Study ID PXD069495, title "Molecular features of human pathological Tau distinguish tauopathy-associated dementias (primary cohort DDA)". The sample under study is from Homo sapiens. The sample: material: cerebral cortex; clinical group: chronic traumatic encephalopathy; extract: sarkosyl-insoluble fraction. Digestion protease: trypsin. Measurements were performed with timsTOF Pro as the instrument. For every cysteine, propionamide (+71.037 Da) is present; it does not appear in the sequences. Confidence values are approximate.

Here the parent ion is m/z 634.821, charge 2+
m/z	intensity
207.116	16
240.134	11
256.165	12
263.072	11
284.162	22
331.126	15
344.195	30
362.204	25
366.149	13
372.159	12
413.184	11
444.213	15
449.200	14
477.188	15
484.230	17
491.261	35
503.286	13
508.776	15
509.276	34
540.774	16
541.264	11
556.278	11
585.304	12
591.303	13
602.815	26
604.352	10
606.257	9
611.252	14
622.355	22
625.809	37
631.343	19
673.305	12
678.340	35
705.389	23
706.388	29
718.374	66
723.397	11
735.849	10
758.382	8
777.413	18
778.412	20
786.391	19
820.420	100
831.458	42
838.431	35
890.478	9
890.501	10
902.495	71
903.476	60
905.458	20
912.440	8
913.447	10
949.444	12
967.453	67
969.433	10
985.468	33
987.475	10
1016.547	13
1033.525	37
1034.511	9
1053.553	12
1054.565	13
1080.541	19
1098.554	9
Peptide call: unassigned
Observed mass: 1267.627 Da